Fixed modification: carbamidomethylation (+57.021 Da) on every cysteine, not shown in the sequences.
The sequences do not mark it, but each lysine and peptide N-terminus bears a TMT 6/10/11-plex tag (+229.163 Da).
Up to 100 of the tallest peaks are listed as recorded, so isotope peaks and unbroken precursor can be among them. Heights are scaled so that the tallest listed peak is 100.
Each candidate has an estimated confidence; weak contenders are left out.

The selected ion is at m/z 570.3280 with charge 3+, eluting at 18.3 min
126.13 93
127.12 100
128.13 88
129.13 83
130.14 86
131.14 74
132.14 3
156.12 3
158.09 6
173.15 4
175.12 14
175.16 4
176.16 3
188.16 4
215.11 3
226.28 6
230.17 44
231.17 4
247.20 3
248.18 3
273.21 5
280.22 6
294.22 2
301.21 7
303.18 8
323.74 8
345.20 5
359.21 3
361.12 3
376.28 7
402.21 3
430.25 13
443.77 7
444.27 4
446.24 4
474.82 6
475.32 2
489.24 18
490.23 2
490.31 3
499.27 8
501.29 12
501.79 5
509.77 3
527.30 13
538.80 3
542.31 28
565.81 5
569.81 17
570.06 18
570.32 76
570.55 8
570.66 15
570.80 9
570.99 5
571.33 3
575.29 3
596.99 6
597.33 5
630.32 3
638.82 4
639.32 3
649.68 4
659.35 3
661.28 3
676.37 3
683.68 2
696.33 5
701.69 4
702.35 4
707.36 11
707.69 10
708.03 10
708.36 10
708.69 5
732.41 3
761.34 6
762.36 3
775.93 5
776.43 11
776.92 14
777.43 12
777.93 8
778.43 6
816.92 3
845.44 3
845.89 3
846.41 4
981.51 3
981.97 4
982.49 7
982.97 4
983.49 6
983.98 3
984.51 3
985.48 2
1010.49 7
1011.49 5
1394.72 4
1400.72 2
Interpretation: ESEADNTKK
Confidence: fairly high
Chemical formula: C64[13C]12H128N15[15N]3O25
Calculated monoisotopic mass: 1707.9612 Da
Explained intensity: 50%
Bond coverage: 5 of 8
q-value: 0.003
Taxon: Homo sapiens
Fragment ions:
- reporter, 127.12
- reporter, 126.13
- reporter, 128.13
- reporter, 130.14
- reporter, 129.13
- reporter, 131.14
- intact tag, 230.17
- y1, 376.28
- y4 2+, 474.82
- b5, 761.34
- intact tag iso1, 231.17
- b2, 446.24
- b1, 359.21
- b3, 575.29
- reporter iso1, 132.14
- y4 2+ iso1, 475.32

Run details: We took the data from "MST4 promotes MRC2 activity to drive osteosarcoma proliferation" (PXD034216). The sample comes from Homo sapiens. Sample conditions: strain: SaOS-2; material: osteosarcoma cells; tmt mix: MST4 overexpression and empty vector control, three replicates each. Protein digestion was performed with trypsin. Acquisition: HCD on Orbitrap Fusion.